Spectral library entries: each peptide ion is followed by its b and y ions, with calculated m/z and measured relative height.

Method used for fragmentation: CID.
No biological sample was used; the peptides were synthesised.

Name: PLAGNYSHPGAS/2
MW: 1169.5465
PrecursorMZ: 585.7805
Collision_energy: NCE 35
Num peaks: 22
211.144 17 b2
234.108 1 y3
282.181 10 b3
331.161 50 y4
339.203 3 b4
420.704 3 b8++
453.246 4 b5
468.220 7 y5
469.230 5 b9++
480.712 4 y10++
497.741 14 b10++
533.259 40 b11++
537.254 8 y11++
555.252 18 y6
616.309 5 b6
703.341 2 b7
718.315 14 y7
832.358 9 y8
840.400 81 b8
889.380 35 y9
960.417 100 y10
1073.501 9 y11

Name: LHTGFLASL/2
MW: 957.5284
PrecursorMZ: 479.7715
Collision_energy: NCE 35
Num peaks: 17
219.134 60 y2
251.150 4 b2
278.648 1 b5++
290.171 11 y3
352.198 1 b3
370.708 59 b7++
403.255 11 y4
409.219 2 b4
414.224 63 b8++
423.229 6 y8++
550.324 2 y5
556.288 13 b5
607.345 1 y6
669.372 27 b6
708.393 3 y7
740.409 100 b7
827.441 46 b8

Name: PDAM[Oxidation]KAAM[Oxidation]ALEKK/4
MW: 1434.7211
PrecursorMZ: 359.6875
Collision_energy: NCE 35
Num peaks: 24
138.108 15 y2++
147.113 10 y1
213.087 10 b2
259.171 5 y4++
275.208 15 y2
280.131 5 b5++
284.124 10 b3
293.165 20 y8+++
315.649 10 b6++
351.168 10 b7++
368.207 10 y6++
404.250 85 y3
408.554 60 y11+++
424.686 20 b8++
431.159 20 b4
439.244 45 y8++
446.897 100 y12+++
460.204 70 b9++
503.292 10 y9++
517.334 15 y4
559.254 5 b5
576.809 10 y10++
581.268 15 b11++
588.372 15 y5

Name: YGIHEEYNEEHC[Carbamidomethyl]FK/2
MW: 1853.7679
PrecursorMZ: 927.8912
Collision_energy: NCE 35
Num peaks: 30
294.181 4 y2
454.212 24 y3
471.235 18 b4
503.717 2 b8++
568.238 1 b9++
591.271 20 y4
600.278 22 b5
628.256 2 y9++
692.777 7 y10++
701.289 12 b11++
720.313 21 y5
729.320 28 b6
761.307 100 y11++
781.304 25 b12++
817.849 28 y12++
846.360 17 y13++
849.356 11 y6
854.838 37 b13++
892.384 28 b7
963.399 20 y7
1006.427 11 b8
1126.462 46 y8
1135.469 28 b9
1255.505 49 y9
1264.512 28 b10
1384.547 58 y10
1401.571 24 b11
1521.606 9 y11
1561.601 10 b12
1708.670 2 b13

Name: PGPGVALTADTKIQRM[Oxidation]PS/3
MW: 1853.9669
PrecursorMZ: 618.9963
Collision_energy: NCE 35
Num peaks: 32
203.103 7 y2
309.156 7 b4
350.138 2 y3
374.195 3 y6++
408.224 16 b5
438.242 7 y7++
479.261 10 b6
488.766 67 y8++
506.239 11 y4
546.279 23 y9++
554.803 7 b12++
581.798 26 y10++
592.345 48 b7
611.346 3 b13++
632.322 23 y11++
634.298 16 y5
675.375 5 b14++
688.864 23 y12++
693.393 10 b8
724.382 100 y13++
747.382 31 y6
753.425 10 b15++
764.430 7 b9
773.917 21 y14++
802.427 34 y15++
826.943 41 b16++
850.954 87 y16++
875.477 15 y7
879.457 97 b10
976.524 5 y8
980.505 3 b11
1108.600 3 b12

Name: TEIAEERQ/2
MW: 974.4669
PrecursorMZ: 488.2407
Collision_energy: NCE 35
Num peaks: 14
147.076 5 y1
231.098 75 b2
303.178 6 y2
344.182 30 b3
373.196 18 y6++
415.219 16 b4
432.220 21 y3
437.717 3 y7++
544.261 10 b5
561.263 30 y4
632.300 66 y5
673.304 3 b6
745.384 100 y6
829.405 23 b7

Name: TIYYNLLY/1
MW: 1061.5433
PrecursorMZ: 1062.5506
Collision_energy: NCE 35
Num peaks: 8
378.202 2 b3
522.292 6 y4
541.266 4 b4
655.309 20 b5
685.356 12 y5
768.393 86 b6
848.419 28 y6
881.477 100 b7

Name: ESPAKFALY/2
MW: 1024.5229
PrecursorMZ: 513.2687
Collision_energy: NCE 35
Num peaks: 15
182.081 59 y1
217.082 4 b2
295.165 17 y2
356.705 2 y6++
366.202 3 y3
385.172 2 b4
405.231 100 y7++
422.732 23 b8++
448.747 2 y8++
641.366 11 y5
660.335 4 b6
712.403 4 y6
731.372 7 b7
809.456 18 y7
844.456 53 b8

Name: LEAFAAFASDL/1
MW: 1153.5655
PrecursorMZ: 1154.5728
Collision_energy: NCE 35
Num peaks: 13
461.239 3 b4
532.277 5 b5
552.266 7 y5
603.314 23 b6
623.304 16 y6
694.341 6 y7
750.382 56 b7
821.419 62 b8
841.409 12 y8
908.451 40 b9
912.446 12 y9
1023.478 100 b10
1041.489 5 y10

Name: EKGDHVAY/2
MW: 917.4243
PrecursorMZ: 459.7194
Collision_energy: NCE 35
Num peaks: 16
182.081 100 y1
245.126 1 y4++
253.118 65 y2
302.640 5 y5++
315.166 2 b3
333.664 15 b6++
352.187 6 y3
369.182 58 b7++
395.198 18 y7++
430.193 9 b4
489.246 5 y4
567.252 10 b5
604.273 4 y5
661.294 20 y6
666.321 31 b6
737.358 32 b7

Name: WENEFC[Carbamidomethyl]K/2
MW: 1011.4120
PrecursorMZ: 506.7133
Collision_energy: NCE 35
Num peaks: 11
147.113 3 y1
307.143 11 y2
316.129 34 b2
430.172 5 b3
454.212 14 y3
559.215 5 b4
583.254 10 y4
697.297 100 y5
706.283 3 b5
826.340 17 y6
866.314 5 b6

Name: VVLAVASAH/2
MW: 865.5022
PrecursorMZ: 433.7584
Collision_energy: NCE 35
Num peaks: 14
156.077 3 y1
199.144 91 b2
227.114 6 y2
312.228 30 b3
314.146 33 y3
334.690 42 y7++
383.265 39 b4
384.224 39 y8++
385.183 61 y4
482.334 30 b5
484.251 55 y5
553.371 12 b6
555.289 48 y6
668.373 100 y7